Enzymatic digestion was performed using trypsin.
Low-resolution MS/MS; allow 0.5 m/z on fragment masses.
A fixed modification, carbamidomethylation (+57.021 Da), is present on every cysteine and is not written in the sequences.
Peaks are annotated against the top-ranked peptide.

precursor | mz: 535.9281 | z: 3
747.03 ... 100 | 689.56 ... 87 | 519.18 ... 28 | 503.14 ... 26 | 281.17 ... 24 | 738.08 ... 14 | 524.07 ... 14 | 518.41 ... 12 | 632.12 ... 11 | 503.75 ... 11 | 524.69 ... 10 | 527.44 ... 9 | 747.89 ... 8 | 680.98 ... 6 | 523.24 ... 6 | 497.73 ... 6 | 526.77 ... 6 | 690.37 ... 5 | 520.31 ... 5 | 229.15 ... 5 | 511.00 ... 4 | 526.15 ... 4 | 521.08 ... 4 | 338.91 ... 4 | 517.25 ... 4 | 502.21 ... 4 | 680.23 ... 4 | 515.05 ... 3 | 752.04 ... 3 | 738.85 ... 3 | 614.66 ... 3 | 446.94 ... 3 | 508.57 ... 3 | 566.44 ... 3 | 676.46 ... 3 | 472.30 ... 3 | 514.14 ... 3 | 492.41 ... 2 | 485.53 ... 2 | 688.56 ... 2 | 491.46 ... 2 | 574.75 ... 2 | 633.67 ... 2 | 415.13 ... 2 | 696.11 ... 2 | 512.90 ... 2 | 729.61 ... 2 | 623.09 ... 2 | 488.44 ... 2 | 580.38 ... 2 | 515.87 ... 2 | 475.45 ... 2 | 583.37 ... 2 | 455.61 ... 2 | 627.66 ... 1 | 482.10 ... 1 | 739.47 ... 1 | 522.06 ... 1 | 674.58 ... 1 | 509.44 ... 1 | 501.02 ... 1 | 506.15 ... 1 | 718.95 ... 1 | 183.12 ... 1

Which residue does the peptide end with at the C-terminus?
Lysine, symbol K.

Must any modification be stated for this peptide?
No, nothing to report.

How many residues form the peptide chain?
Number of residues: 15.

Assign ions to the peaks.
229.15,b2
338.91,y7^2
446.94,y9^2
511.00,y10^2
574.75,y11^2
632.12,y12^2
676.46,y7
689.56,y13^2
738.08,y14-H2O^2
747.03,y14^2

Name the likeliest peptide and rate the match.
IDDNQQTDGSGVTKK
Probability: 99%